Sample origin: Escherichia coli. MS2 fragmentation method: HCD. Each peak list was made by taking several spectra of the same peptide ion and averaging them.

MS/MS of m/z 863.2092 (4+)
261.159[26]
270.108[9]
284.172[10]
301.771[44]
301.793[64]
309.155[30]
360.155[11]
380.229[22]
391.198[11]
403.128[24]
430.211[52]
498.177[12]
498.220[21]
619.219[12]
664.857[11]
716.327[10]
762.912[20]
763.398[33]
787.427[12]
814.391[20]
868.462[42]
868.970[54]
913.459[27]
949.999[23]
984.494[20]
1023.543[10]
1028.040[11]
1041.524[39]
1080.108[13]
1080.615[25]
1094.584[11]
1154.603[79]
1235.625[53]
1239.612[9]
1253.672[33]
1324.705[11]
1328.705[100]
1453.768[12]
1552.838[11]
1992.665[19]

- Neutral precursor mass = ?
  A neutral mass of 3448.808 Da follows from (m/z − 1.00728) × 4.

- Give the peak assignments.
  b(2)+ 261.159 | y(2)+ 284.172 | internal-PNP 309.155 | internal-AGVY 391.198 | y(12)++ 664.857 | y(14)++ 762.912 | y(7)+ 787.427 | b(7)+ 814.391 | y(16)++ 868.462 | y(16)++ M+1 868.970 | b(8)+ 913.459 | y(17)++ 949.999 | b(9)+ 984.494 | y(19)++ 1028.040 | b(10)+ 1041.524 | y(10)+ 1094.584 | b(11)+ 1154.603 | b(12)+ 1253.672 | b(13)+ 1324.705 | y(12)+ 1328.705

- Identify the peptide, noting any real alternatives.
  LFVDMAHVAGLVAAGVYPNPVPHAHVVTTTTHK (99%)